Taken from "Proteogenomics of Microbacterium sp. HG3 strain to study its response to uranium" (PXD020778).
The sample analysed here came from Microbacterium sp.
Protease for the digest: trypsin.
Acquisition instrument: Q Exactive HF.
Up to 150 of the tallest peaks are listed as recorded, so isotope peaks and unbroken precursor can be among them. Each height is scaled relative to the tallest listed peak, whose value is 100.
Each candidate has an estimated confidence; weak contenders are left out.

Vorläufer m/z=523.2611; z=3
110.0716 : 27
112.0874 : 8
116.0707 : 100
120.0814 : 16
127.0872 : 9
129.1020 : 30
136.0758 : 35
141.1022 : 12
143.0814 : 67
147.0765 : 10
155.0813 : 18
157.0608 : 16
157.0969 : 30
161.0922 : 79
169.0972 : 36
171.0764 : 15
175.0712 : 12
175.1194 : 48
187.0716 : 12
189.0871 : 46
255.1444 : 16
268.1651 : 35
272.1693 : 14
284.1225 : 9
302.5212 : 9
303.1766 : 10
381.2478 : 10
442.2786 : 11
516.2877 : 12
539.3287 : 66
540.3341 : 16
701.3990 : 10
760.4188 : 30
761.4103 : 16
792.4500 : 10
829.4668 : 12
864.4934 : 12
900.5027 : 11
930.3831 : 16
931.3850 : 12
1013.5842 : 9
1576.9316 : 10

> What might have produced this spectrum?
1. STDDERPEVPAVPR | firm

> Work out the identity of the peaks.
mz,ion
161.09,a2
539.33,y5
175.12,y1
189.09,b2
268.17,internal VPA
930.38,b8
540.33,y5 M+1
255.14,y2-NH3
171.08,b2-H2O
272.17,y2
864.49,y8
931.39,b8 M+1
442.28,y4
112.09,imm. R-NH3

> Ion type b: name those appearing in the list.
b2 and b8.

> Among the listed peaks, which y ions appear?
y1, y2, y4, y5 and y8.

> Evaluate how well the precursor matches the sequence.
The error is -1.5 ppm relative to the theoretical m/z of 523.2619.